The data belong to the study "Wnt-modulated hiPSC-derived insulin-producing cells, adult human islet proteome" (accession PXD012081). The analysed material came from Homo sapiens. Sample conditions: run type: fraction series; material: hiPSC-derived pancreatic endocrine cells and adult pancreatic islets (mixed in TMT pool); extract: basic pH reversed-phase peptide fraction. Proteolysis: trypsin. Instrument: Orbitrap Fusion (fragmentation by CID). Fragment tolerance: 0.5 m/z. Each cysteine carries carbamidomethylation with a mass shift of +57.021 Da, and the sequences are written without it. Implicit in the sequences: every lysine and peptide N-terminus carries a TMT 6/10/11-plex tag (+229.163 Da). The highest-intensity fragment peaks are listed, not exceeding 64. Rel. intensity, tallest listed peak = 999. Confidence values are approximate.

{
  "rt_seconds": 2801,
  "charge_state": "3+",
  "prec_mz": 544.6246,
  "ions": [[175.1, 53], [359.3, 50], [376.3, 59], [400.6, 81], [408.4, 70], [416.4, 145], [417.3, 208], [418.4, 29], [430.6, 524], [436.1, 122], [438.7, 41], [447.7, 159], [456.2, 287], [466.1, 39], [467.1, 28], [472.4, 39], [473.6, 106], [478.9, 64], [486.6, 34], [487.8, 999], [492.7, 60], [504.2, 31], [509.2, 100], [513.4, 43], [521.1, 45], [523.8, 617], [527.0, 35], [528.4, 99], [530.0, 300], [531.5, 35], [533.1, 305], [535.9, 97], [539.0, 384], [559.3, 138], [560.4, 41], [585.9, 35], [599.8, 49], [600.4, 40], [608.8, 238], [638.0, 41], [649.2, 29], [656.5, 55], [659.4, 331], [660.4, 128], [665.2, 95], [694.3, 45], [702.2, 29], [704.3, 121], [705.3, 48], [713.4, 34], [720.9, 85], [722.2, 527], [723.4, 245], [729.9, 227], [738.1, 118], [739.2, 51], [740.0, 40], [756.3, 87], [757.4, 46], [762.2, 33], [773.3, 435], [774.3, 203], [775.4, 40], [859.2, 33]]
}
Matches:
1. ELSYHNLELER 99%
Chemical formula: C69[13C]4H115N18[15N]O23
Error: +0.1 ppm
Intensity explained: 36%
Neutral mass: 1630.852 Da
Order taken from the database: L7-E8
Marked peaks: y1 at 175.1; y3 at 417.3; y5 at 659.4; y6 at 773.3; y7²⁺ at 456.2; b1 at 359.3; b2 at 472.4; b3 at 559.3; b4 at 722.2; b5²⁺ at 430.6; b9²⁺ at 665.2; y8-H2O²⁺ or y4-H2O at 528.4; y3 iso1 at 418.4; b3 iso1 at 560.4; y5 iso1 at 660.4; y6 iso1 at 774.3